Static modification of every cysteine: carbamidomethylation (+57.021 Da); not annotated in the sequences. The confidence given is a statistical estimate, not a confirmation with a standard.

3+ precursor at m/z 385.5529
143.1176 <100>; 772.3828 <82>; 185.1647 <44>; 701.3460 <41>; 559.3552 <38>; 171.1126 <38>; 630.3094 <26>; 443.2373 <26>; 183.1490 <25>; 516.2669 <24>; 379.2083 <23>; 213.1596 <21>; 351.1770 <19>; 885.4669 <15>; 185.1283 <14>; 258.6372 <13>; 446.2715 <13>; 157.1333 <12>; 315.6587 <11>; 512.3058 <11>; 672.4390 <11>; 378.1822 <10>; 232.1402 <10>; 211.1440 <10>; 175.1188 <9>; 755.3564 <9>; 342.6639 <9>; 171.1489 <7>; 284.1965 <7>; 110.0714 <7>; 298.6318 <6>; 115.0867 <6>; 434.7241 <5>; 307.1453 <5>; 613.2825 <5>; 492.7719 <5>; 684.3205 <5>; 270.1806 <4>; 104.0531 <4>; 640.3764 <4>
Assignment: AVVLAANHFGR [confident]
Elemental formula: C52H83N17O13
Calculated monoisotopic mass: 1153.6356 Da
Share of listed intensity explained: 82%
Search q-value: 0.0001
Protein match: NAD(P) transhydrogenase, mitochondrial (NNT, Q13423)
Residues: 203-213
Taxon: Homo sapiens
Observed mass: 1153.637 Da
Order taken from the database: A1-V2
Peak identities:
m/z 143.12: a2
m/z 772.38: y7
m/z 185.16: int(VL-CO)
m/z 701.35: y6
m/z 171.11: b2
m/z 630.31: y5
m/z 443.24: y8++
m/z 516.27: y4
m/z 379.21: y3
m/z 213.16: int(VL)
m/z 351.18: y6++
m/z 885.47: y8
m/z 185.13: int(LA)
m/z 258.64: y4++
m/z 157.13: int(LA-CO)
m/z 315.66: y5++
m/z 378.18: y7-NH3++
m/z 232.14: y2
m/z 175.12: y1
m/z 755.36: y7-NH3
m/z 342.66: y6-NH3++
m/z 284.20: int(VLA)
m/z 110.07: H immonium
m/z 434.72: y8-NH3++
m/z 307.15: y5-NH3++
m/z 613.28: y5-NH3
m/z 492.77: y9++
m/z 684.32: y6-NH3
m/z 270.18: b3

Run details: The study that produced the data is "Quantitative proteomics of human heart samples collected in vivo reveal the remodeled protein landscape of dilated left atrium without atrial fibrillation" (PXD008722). The sample is from Homo sapiens. Sample conditions: material: right atrium biopsy; clinical group: mitral valve regurgitation; fraction: 4. The digestion used trypsin. Which instrument and fragmentation? Q Exactive and HCD.